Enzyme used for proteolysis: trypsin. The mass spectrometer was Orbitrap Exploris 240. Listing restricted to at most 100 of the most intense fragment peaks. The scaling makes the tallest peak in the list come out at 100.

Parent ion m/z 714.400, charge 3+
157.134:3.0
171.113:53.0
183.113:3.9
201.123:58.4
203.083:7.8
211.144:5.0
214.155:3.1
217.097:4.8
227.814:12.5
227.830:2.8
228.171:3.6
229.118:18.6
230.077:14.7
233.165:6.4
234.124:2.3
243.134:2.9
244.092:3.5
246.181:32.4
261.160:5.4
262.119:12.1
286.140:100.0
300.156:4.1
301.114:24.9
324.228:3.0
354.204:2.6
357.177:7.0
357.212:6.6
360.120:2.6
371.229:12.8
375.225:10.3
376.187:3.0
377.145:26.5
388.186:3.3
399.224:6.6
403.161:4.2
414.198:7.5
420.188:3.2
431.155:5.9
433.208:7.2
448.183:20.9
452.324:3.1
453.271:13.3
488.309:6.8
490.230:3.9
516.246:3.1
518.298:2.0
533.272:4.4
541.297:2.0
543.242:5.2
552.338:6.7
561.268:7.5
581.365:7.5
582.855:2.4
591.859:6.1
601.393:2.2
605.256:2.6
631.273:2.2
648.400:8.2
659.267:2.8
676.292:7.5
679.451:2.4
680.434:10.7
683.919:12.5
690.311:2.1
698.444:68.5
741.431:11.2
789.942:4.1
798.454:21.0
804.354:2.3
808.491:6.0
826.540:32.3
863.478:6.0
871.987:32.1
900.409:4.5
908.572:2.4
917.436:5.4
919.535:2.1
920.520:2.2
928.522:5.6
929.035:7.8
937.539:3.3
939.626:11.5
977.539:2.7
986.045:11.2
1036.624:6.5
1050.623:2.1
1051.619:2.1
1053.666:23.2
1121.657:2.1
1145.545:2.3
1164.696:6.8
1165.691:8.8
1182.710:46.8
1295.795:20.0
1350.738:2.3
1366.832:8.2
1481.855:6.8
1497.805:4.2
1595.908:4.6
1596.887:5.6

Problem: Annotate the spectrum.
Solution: 171.113 b2; 201.123 int(ID-CO); 211.144 int(PL); 228.171 y2-H2O; 229.118 int(ID); 230.077 int(ND); 233.165 int(IF-CO); 234.124 int(FN-CO); 243.134 int(IE); 244.092 int(EN); 246.181 y2; 261.160 int(IF); 262.119 int(FN); 286.140 b3; 300.156 int(DAI); 301.114 int(NDA); 324.228 int(PLL); 357.177 int(IEN); 357.212 y3-H2O; 371.229 a4; 375.225 y3; 376.187 int(DIF); 377.145 int(FND); 399.224 b4; 414.198 int(NDAI); 448.183 int(FNDA); 452.324 int(IKPL); 453.271 int(PLLE); 488.309 y4; 490.230 int(DIFN); 552.338 int(PLLEV); 582.855 y10-H2O++; 591.859 y10++; 601.393 y5; 648.400 y11++; 680.434 y6-H2O; 683.919 y12++; 698.444 y6; 741.431 y13++; 789.942 y14-NH3++; 798.454 y14++; 826.540 y7; 863.478 y15-NH3++; 871.987 y15++; 928.522 y16++; 939.626 y8; 977.539 y17-NH3++; 986.045 y17++; 1053.666 y9; 1164.696 y10-H2O; 1165.691 y10-NH3; 1182.710 y10; 1295.795 y11; 1366.832 y12; 1481.855 y13; 1595.908 y14

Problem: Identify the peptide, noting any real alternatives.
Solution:
  GIDIFNDAIENIKPLLEVK | 0.99

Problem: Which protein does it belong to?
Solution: Small ribosomal subunit protein uS7 (rpsG, Q9PI17), residues 58 to 76.

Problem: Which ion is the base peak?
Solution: The m/z 286.140 peak is b3, meaning the first 3 residues (GID), charge 1+.

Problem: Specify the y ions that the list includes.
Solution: y2, y3, y4, y5, y6, y7, y8, y9, y10, y11, y12, y13, y14, y15, y16 and y17.

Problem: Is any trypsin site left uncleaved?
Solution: No missed sites.